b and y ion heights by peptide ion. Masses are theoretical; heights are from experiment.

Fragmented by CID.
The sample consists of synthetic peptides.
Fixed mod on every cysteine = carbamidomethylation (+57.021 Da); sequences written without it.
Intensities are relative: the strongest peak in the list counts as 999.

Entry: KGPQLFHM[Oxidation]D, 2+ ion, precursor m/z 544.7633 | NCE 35
960.424 : 360 <y8>
903.403 : 80 <y7>
808.446 : 749 <b7>
806.350 : 10 <y6>
678.292 : 110 <y5>
671.388 : 270 <b6>
565.208 : 180 <y4>
524.319 : 150 <b5>
480.716 : 70 <y8 2+>
478.245 : 999 <b8 2+>
452.205 : 180 <y7 2+>
418.139 : 250 <y3>
411.235 : 30 <b4>
404.727 : 599 <b7 2+>
339.649 : 20 <y5 2+>
283.176 : 20 <b3>
281.080 : 320 <y2>
262.663 : 40 <b5 2+>
186.124 : 10 <b2>

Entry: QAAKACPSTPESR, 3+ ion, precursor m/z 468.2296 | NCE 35
773.379 : 166 <y7>
614.785 : 55 <b12 2+>
602.293 : 278 <y11 2+>
589.294 : 278 <y5>
571.269 : 111 <b11 2+>
488.246 : 999 <y4>
458.221 : 166 <b9 2+>
399.235 : 222 <b4>
387.193 : 333 <y7 2+>
262.151 : 611 <y2>
244.627 : 389 <y4 2+>

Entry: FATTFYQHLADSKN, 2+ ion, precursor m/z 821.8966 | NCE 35
1424.680 : 40 <y12>
1382.638 : 260 <b12>
1323.633 : 110 <y11>
1295.605 : 999 <b11>
1222.585 : 260 <y10>
1180.579 : 549 <b10>
1109.542 : 430 <b9>
1075.517 : 619 <y9>
996.457 : 270 <b8>
912.453 : 170 <y8>
859.398 : 70 <b7>
784.395 : 430 <y7>
755.870 : 899 <b13 2+>
748.362 : 240 <y13 2+>
731.340 : 80 <b6>
712.844 : 320 <y12 2+>
691.822 : 180 <b12 2+>
662.320 : 250 <y11 2+>
648.306 : 160 <b11 2+>
647.336 : 280 <y6>
611.796 : 50 <y10 2+>
590.793 : 20 <b10 2+>
568.277 : 70 <b5>
555.274 : 20 <b9 2+>
538.262 : 40 <y9 2+>
534.252 : 270 <y5>
498.732 : 30 <b8 2+>
463.215 : 220 <y4>
456.730 : 10 <y8 2+>
421.208 : 30 <b4>
348.188 : 410 <y3>
320.160 : 50 <b3>
261.156 : 70 <y2>